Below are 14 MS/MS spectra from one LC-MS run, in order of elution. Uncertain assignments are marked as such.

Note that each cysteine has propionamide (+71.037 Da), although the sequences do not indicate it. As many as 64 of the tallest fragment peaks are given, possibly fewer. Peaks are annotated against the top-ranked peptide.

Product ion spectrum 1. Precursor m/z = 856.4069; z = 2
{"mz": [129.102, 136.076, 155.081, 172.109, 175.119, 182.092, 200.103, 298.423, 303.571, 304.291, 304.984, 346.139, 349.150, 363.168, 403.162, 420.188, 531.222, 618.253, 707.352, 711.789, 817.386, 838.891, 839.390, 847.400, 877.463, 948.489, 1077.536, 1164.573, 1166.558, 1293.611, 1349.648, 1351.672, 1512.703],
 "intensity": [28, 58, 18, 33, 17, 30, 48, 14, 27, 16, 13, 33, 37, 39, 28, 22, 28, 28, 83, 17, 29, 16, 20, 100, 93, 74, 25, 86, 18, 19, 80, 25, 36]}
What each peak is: 175.119 is y1 +R, 707.352 is y6, 877.463 is y8 +GI, 948.489 is y9 +A, 1077.536 is y10 +E, 1164.573 is y11 +S, 1349.648 is y13 +GQ, 1512.703 is y14 +Y, 200.103 is b2 +QA, 363.168 is b3 +Y, 420.188 is b4 +G, 182.092 is b2-18, 346.139 is b3-17, 403.162 is b4-17, 531.222 is b5-17, 618.253 is b6-17, 172.109 is a2, 847.400 is parent-18^2, 349.150 is internal-YGQ, 136.076 is imm. Y
Match: QAYGQSEAGISCGTLR 99%
Elemental formula: C70H114N22O26S; Bonds covered: 9 of 15; Specificity: one end was not made by the enzyme

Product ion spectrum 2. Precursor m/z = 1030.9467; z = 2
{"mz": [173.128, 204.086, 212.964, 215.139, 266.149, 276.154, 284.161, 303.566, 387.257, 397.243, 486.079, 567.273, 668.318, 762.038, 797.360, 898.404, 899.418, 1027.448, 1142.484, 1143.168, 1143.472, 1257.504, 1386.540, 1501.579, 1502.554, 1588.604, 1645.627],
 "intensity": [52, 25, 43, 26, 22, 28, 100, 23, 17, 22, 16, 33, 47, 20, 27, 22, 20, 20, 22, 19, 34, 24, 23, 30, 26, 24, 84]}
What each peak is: 276.154 is y2 +EK, 567.273 is y4 +YQ, 668.318 is y5 +T, 797.360 is y6 +E, 898.404 is y7 +T, 1027.448 is y8 +E, 1142.484 is y9 +D, 1257.504 is y10 +D, 1386.540 is y11 +E, 1501.579 is y12 +D, 1588.604 is y13 +S, 1645.627 is y14 +G, 215.139 is b2 +LT, 284.161 is b3-18, 397.243 is b4-18
Match: LTSIGSDEDDETETYQEK isolated at M+1 99%
Elemental formula: C84H130N20O40; Bonds covered: 13 of 17

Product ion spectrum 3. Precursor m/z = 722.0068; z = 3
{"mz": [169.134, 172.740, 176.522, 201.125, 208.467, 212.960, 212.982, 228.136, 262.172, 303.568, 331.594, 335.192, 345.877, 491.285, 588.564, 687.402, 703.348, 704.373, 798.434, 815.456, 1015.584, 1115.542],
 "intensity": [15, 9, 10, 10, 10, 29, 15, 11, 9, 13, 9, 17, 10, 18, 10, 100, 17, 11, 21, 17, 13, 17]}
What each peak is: 335.192 is y3 +STK, 491.285 is y5 +GV, 687.402 is y7 +PV, 815.456 is y8 +Q, 1015.584 is y10 +SL, 798.434 is y8-17, 201.125 is internal-SL
Match: GGSGEGSEEAGTESLQPVGVSTK isolated at M+1 60%

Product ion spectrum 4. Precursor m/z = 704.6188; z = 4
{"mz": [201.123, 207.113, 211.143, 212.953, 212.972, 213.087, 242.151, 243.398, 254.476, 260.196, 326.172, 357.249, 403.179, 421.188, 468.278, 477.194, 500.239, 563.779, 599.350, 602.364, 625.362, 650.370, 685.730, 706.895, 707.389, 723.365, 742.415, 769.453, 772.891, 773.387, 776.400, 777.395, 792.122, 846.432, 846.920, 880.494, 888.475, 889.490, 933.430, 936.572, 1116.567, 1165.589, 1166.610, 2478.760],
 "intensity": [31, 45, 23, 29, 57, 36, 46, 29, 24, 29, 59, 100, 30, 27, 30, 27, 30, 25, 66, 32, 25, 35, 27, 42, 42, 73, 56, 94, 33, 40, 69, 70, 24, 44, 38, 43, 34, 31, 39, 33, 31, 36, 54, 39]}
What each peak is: 260.196 is y2 +IK, 357.249 is y3 +P, 599.350 is y5 +NQ, 769.453 is y7 +GI, 211.143 is b2 +LP, 326.172 is b3 +D, 625.362 is b12^2, 706.895 is b13^2 +Y, 742.415 is b14^2 +A, 1165.589 is b22^2, 468.278 is y4-17, 880.494 is y8-17
Match: LPDPLILHPGPVYAM[Oxidation]DGDQGINQPIK isolated at M+1 90%
Elemental formula: C127H200N32O38S; Bonds covered: 10 of 25

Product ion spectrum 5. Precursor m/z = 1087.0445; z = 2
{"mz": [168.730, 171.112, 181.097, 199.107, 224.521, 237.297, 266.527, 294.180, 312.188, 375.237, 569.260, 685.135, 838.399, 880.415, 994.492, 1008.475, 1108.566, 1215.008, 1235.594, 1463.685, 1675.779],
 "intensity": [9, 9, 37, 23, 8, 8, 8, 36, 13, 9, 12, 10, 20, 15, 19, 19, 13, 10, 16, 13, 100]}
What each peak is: 375.237 is y3 +LSR, 880.415 is y7, 1008.475 is y8 +Q, 1235.594 is y10 +QV, 1463.685 is y12 +DI, 1675.779 is y14 +PD, 838.399 is y14^2, 171.112 is internal-PT-28, 181.097 is internal-PT-18, 199.107 is internal-PT, 569.260 is internal-PDDIQ
Match: SVPTLPDDIQVQENFDLSR 90%
Elemental formula: C94H149N25O34; Bonds covered: 6 of 18; Specificity: one end was not made by the enzyme

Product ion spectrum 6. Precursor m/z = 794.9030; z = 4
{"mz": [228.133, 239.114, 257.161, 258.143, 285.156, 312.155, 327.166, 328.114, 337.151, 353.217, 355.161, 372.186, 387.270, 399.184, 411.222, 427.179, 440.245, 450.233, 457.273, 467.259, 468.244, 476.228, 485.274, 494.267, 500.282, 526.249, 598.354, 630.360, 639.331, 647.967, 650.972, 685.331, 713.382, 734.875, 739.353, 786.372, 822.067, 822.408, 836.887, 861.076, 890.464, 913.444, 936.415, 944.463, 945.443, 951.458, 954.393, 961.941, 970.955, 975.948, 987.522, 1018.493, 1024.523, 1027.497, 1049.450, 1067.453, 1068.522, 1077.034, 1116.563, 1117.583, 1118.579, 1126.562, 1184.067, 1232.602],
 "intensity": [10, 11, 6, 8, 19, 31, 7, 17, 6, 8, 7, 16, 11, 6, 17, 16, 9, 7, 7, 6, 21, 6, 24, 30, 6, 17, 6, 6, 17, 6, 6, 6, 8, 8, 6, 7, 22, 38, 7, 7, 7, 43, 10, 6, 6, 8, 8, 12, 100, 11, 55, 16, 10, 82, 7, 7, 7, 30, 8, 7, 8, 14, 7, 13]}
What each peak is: 387.270 is y3 +VLR, 630.360 is y6 +GAD, 890.464 is y8 +PY, 987.522 is y9 +P, 494.267 is y9^2, 1116.563 is y10 +E, 734.875 is y13^2 +HSK, 913.444 is y17^2, 970.955 is y18^2 +N[Deamidated], 1027.497 is y19^2 +I, 685.331 is y19^3, 1077.034 is y20^2 +V, 1126.562 is y21^2 +V, 1184.067 is y22^2 +D, 1232.602 is y23^2 +P, 822.067 is y23^3, 258.143 is b3 +SLG, 372.186 is b4 +N, 485.274 is b5 +I, 598.354 is b6 +I, 713.382 is b7 +D, 1024.523 is b10 +PDV, 961.941 is y18-18^2, 1018.493 is y19-18^2, 1068.522 is y20-17^2, 355.161 is b4-17, 467.259 is b5-18, 468.244 is b5-17, 457.273 is a5, 228.133 is internal-NI, 285.156 is internal-LGN, 312.155 is internal-PDV, 328.114 is internal-DPD, 411.222 is internal-PDVV, 427.179 is internal-DPDV, 639.331 is internal-PDVVIN[Deamidated], 822.408 is y23^3 iso1
Match: SLGNIIDPDVVIN[Deamidated]GGQDHSKEPPYGADVLR 99%
Elemental formula: C138H218N38O48; Bonds covered: 17 of 29

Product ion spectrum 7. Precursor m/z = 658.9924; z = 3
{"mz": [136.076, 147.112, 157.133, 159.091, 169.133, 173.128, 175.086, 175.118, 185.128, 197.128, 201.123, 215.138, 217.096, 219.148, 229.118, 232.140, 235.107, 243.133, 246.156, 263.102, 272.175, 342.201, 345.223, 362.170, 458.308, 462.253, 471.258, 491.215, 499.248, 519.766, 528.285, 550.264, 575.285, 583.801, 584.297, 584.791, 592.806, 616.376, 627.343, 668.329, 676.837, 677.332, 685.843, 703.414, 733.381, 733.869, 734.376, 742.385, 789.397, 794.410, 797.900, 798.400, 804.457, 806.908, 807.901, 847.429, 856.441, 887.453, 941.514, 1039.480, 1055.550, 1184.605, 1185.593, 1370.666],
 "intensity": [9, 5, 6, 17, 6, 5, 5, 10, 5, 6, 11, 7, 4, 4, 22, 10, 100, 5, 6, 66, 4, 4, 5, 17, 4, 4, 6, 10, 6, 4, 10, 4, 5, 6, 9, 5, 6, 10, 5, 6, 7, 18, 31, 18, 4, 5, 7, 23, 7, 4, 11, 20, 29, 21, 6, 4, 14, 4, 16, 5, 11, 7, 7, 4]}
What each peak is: 175.118 is y1 +R, 232.140 is y2 +G, 345.223 is y3 +L, 458.308 is y4 +L, 616.376 is y6 +GT, 703.414 is y7 +S, 804.457 is y8 +T, 941.514 is y9 +H, 471.258 is y9^2, 1055.550 is y10 +N, 528.285 is y10^2, 1184.605 is y11 +E, 592.806 is y11^2, 1370.666 is y12 +W, 685.843 is y12^2, 742.385 is y13^2 +I, 806.908 is y14^2 +E, 856.441 is y15^2 +V, 263.102 is b2 +DF, 362.170 is b3 +V, 491.215 is b4 +E, 462.253 is y9-18^2, 519.766 is y10-17^2, 583.801 is y11-18^2, 584.297 is y11-17^2, 676.837 is y12-18^2, 677.332 is y12-17^2, 733.381 is y13-18^2, 733.869 is y13-17^2, 797.900 is y14-18^2, 798.400 is y14-17^2, 847.429 is y15-18^2, 235.107 is a2, 197.128 is internal-TL-18, 201.123 is internal-VE-28, 215.138 is internal-TL, 229.118 is internal-VE, 243.133 is internal-EI, 342.201 is internal-VEI, 159.091 is imm. W, 734.376 is y13-17^2 iso1
Match: DFVEIWENHTSGTLLGR isolated at M+1 99%
Elemental formula: C88H132N24O28; Bonds covered: 14 of 16

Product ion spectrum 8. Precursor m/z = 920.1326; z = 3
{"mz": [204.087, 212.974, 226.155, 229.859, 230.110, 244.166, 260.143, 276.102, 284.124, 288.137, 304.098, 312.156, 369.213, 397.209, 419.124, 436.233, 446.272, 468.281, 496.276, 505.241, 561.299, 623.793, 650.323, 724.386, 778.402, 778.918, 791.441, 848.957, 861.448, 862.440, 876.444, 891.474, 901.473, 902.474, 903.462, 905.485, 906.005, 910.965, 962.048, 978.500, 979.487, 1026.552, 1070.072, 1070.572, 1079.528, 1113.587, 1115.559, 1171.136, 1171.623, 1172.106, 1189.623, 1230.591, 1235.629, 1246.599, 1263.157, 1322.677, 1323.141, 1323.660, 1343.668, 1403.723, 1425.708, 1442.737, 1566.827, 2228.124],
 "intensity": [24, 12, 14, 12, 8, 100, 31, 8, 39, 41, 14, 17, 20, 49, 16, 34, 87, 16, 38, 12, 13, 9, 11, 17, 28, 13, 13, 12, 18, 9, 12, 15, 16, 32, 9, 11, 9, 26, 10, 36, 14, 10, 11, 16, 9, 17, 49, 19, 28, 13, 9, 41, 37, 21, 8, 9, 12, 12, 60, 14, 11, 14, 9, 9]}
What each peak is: 244.166 is y2 +PK, 791.441 is y14^2, 848.957 is y15^2 +D, 905.485 is y16^2 +L, 962.048 is y17^2 +L, 1026.552 is y18^2 +E, 1070.072 is y19^2 +S, 1113.587 is y20^2 +S, 1235.629 is y22^2 +ED, 1322.677 is y23^2 +C, 288.137 is b2 +IC, 226.155 is y2-18, 260.143 is a2, 419.124 is internal-CED, 1070.572 is y19^2 iso1
Match: ICEDSSELLDSDALNRPLNIMIPK isolated at M+1 90%
Elemental formula: C117H197N31O41S2; Bonds covered: 10 of 23

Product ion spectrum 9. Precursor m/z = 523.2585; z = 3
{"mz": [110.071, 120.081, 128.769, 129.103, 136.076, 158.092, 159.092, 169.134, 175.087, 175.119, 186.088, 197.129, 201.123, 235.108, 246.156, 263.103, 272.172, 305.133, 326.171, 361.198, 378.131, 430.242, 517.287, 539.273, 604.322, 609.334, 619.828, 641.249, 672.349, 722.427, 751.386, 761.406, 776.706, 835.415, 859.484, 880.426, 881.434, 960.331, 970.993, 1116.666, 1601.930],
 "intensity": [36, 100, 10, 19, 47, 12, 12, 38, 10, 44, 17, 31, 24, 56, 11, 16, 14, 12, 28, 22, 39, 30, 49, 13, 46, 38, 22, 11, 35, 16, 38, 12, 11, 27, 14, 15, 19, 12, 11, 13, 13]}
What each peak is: 175.119 is y1 +R, 361.198 is y2 +W, 517.287 is y4 +GV, 604.322 is y5 +S, 751.386 is y6 +F, 880.426 is y7 +E, 263.103 is b2 +DF, 378.131 is b3 +D, 158.092 is y1-17, 235.108 is a2, 169.134 is internal-PV-28, 197.129 is internal-PV, 326.171 is internal-DIP, 120.081 is imm. F, 159.092 is imm. W, 881.434 is y7 iso1
Match: DFDIPVEFSGVWR isolated at M+1 99%
Elemental formula: C74H103N17O21; Bonds covered: 8 of 12

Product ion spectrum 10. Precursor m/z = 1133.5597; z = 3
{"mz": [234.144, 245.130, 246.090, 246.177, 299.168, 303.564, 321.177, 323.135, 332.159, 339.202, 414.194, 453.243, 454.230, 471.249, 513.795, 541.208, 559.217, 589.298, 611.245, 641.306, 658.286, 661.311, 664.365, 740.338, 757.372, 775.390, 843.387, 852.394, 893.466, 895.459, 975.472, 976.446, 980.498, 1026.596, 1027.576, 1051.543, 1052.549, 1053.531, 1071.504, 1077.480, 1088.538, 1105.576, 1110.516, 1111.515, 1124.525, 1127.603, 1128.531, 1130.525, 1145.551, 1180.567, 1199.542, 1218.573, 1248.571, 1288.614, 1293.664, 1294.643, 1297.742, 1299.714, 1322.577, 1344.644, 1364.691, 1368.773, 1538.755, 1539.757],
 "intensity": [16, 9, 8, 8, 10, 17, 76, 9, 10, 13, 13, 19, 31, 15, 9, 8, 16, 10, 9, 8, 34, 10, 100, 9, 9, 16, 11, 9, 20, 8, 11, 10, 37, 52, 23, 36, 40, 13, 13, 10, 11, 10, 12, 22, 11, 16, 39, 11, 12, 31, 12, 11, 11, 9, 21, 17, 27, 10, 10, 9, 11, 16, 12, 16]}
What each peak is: 234.144 is y2 +SK, 321.177 is y3 +S, 664.365 is y6 +PFV, 893.466 is y8 +TQ, 980.498 is y9 +S, 1051.543 is y10 +A, 1180.567 is y11 +E, 1293.664 is y12 +L, 1364.691 is y13 +A, 1538.755 is y14 +C, 299.168 is b3 +GQL, 471.249 is b5 +TA, 1128.531 is b11, 775.390 is y7-17, 453.243 is b5-18, 454.230 is b5-17, 1110.516 is b11-18, 1111.515 is b11-17, 245.130 is internal-PF, 246.090 is internal-AC, 339.202 is internal-PLQ, 414.194 is internal-STQP, 559.217 is internal-PACSE, 658.286 is internal-PACSEV, 1052.549 is y10 iso1, 1539.757 is y14 iso1
Match: GQLTAPACSEVPLQDYLCALEASTQPFVSSK isolated at M+3 90%
Elemental formula: C148H235N37O50S2; Bonds covered: 13 of 30

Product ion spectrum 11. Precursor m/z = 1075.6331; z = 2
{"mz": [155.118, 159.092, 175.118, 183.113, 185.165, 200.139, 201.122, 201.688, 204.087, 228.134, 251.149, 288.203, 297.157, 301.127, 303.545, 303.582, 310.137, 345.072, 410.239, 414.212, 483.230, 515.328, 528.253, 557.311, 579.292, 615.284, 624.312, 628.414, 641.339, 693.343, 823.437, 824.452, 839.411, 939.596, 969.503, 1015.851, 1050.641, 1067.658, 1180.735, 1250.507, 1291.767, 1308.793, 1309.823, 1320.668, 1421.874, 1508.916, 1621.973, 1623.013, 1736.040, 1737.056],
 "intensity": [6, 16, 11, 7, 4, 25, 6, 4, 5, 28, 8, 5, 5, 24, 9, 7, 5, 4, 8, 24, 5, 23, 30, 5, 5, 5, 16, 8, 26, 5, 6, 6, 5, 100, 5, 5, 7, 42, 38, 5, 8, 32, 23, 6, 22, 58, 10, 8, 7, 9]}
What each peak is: 175.118 is y1 +R, 288.203 is y2 +L, 515.328 is y5 +GGI, 628.414 is y6 +I, 939.596 is y9 +PTL, 1067.658 is y10 +Q, 1180.735 is y11 +L, 1308.793 is y12 +Q, 1421.874 is y13 +L, 1508.916 is y14 +S, 1621.973 is y15 +I, 1736.040 is y16 +N, 228.134 is b2 +NI, 414.212 is b3 +W, 528.253 is b4 +N, 641.339 is b5 +I, 969.503 is b8 +SLQ, 1050.641 is y10-17, 1291.767 is y12-17, 624.312 is b5-17, 823.437 is b7-18, 200.139 is a2, 183.113 is internal-IS-18, 201.122 is internal-IS, 301.127 is internal-WN, 159.092 is imm. W, 1737.056 is y16 iso1
Match: NIWNISLQLQPTLIGGILR isolated at M+1 99%
Elemental formula: C99H165N27O26; Bonds covered: 13 of 18

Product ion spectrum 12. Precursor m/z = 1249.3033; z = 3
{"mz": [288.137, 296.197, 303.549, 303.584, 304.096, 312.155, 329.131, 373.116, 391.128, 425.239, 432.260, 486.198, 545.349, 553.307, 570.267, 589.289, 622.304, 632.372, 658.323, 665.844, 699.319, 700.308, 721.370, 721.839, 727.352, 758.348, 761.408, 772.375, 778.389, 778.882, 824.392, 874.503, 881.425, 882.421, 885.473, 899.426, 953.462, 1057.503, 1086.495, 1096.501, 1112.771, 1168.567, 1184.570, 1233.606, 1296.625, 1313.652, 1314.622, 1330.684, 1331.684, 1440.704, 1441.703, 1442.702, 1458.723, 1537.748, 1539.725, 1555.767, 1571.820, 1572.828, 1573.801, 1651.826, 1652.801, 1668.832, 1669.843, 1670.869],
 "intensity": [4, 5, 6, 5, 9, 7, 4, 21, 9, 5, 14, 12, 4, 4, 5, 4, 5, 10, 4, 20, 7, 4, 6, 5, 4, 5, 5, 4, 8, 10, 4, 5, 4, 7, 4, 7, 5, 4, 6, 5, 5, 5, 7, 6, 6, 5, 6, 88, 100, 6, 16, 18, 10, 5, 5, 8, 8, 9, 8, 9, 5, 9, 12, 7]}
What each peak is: 432.260 is y3 +WVK, 545.349 is y4 +L, 632.372 is y5 +S, 761.408 is y6 +E, 874.503 is y7 +L, 1233.606 is y10 +GCQ, 1330.684 is y11 +P, 665.844 is y11^2, 1458.723 is y12 +Q, 1571.820 is y13 +L, 772.375 is b8, 885.473 is b9 +L, 1057.503 is b11 +GD, 1314.622 is b14 +EGA, 1442.702 is b15 +Q, 1555.767 is b16 +L, 1668.832 is b17 +L, 1313.652 is y11-17, 1440.704 is y12-18, 1441.703 is y12-17, 721.370 is y12-17^2, 312.155 is b3-18, 425.239 is b4-18, 553.307 is b6-18, 1168.567 is b12-18, 1296.625 is b14-18, 1537.748 is b16-18, 1651.826 is b17-17, 288.137 is internal-LC, 304.096 is internal-CE, 373.116 is internal-CES-18, 391.128 is internal-CES, 570.267 is internal-PGCQL, 1331.684 is y11 iso1, 1572.828 is y13 iso1, 1669.843 is b17 iso1
Match: ELSLAGNSLGDEGAQLLCESLLQPGCQLESLWVK isolated at M+3 90%
Elemental formula: C162H264N42O55S2; Bonds covered: 16 of 33

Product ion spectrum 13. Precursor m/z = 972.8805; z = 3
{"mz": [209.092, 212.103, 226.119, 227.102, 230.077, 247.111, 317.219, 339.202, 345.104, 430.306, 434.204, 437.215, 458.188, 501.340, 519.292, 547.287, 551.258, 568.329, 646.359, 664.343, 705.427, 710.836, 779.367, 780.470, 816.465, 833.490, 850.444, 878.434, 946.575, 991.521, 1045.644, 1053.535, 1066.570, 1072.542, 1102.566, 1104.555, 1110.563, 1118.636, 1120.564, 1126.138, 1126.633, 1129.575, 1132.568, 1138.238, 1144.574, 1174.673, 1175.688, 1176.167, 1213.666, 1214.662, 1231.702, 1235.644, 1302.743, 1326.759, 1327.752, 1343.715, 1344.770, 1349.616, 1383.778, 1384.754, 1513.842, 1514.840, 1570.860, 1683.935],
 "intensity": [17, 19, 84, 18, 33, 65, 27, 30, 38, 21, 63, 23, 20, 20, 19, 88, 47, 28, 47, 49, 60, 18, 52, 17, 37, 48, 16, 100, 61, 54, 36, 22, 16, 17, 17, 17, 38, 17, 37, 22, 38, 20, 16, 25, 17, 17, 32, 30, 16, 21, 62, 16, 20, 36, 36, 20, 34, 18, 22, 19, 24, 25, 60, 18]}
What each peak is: 317.219 is y3 +GIK, 430.306 is y4 +L, 501.340 is y5 +A, 705.427 is y7 +GF, 833.490 is y8 +Q, 946.575 is y9 +I, 1045.644 is y10 +V, 1174.673 is y11 +E, 1302.743 is y13 +AG, 1513.842 is y15 +PN, 1570.860 is y16 +G, 1126.138 is y22^2, 227.102 is b2 +EP, 1344.770 is b12, 1683.935 is b16, 1384.754 is b27^2, 209.092 is b2-18, 434.204 is b4-18, 547.287 is b5-18, 646.359 is b6-18, 816.465 is b8-18, 1213.666 is b11-18, 1214.662 is b11-17, 1326.759 is b12-18, 1327.752 is b12-17, 1383.778 is b13-18, 212.103 is internal-PN, 226.119 is internal-PQ, 339.202 is internal-PQL, 1126.633 is y22^2 iso1, 1514.840 is y15 iso1
Match: EPPQLVLGLHFLGPNAGEVIQGFALGIK isolated at M+2 98%
Elemental formula: C137H216N34O36; Bonds covered: 15 of 27

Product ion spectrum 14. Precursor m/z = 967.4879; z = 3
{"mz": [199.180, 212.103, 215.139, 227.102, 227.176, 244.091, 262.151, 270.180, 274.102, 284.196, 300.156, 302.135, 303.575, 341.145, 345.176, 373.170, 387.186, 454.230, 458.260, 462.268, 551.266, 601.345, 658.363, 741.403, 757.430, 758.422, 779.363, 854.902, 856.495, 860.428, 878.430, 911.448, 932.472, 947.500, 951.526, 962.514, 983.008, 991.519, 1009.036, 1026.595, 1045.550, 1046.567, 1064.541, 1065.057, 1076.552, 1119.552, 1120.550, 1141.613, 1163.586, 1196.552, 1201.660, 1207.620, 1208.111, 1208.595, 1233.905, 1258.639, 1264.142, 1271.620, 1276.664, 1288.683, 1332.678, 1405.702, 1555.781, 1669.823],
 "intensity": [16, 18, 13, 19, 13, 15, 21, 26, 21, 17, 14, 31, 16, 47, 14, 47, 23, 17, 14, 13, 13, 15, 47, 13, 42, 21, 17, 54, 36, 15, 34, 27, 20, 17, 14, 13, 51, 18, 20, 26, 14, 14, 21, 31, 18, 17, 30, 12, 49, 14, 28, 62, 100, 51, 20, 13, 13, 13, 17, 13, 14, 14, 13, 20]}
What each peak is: 601.345 is y7, 658.363 is y8 +G, 757.430 is y9 +V, 856.495 is y10 +V, 1026.595 is y12 +AV, 1141.613 is y13 +D, 1288.683 is y14 +F, 1669.823 is y17 +DHE, 983.008 is y20^2 +PVV, 1064.541 is y21^2 +Y, 1207.620 is y24^2 +SAQ, 1264.142 is y25^2 +I, 302.135 is b3 +VSD, 373.170 is b4 +A, 1119.552 is y22-18^2, 345.176 is a4, 270.180 is internal-AVV, 274.102 is internal-SDA, 300.156 is internal-DAI, 387.186 is internal-SDAI, 1208.111 is y24^2 iso1
Match: VSDAISAQYPVVDHEFDAVVVGAGGAGLR isolated at M+1 85%; alternatively VSDAISAQ[Deamidated]YPVVDHEFDAVVVGAGGAGLR 5%
Deamidation and a 13C precursor both add about 1 Da.
Elemental formula: C128H199N35O42; Bonds covered: 13 of 28

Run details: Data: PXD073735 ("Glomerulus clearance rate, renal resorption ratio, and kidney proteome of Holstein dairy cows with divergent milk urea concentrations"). Sample: Bos taurus. Conditions of this sample: strain: German Holstein; material: kidney cortex and medulla; medium: total mixed ration, 15% crude protein. Proteins were proteolysed with trypsin. Mass spectrometer: Q Exactive HF.